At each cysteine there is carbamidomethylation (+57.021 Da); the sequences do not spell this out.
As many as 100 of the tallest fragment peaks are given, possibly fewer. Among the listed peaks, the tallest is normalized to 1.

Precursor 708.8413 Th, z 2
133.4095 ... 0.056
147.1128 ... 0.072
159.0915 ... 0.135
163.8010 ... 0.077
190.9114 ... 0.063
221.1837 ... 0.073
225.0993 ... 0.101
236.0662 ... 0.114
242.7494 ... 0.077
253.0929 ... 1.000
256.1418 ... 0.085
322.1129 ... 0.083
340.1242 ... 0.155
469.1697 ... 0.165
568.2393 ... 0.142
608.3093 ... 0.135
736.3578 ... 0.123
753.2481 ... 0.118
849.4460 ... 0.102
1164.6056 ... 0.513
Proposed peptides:
1. DHSEVIQSTSWK (99%)
Calculated monoisotopic mass: 1415.6681 Da | Intensity explained: 80% | Bonds covered: 7 of 11 | Protein: Coronin (LOC113491793, A0A7E5V8Z5) | Position in protein: 169-180 | Taxon: Trichoplusia ni | Measured neutral mass: 1415.668 Da
Assigned peaks: 253.09: b2; 1164.61: y10; 469.17: b4; 340.12: b3; 568.24: b5; 608.31: y5; 159.09: Imm-W; 736.36: y6; 849.45: y7; 225.10: a2; 322.11: b3-H2O; 147.11: y1

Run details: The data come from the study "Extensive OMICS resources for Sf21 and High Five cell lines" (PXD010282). The study's record names Spodoptera frugiperda and Trichoplusia ni. The sample: strain: High Five; material: cells; extract: tryptic peptides, high pH reversed-phase prefractionated; method: MaxQuant Andromeda peak list, HCD FTMS. The protease used was trypsin. The peak lists were processed by MaxQuant, which moves fragments of known charge to their 1+ m/z.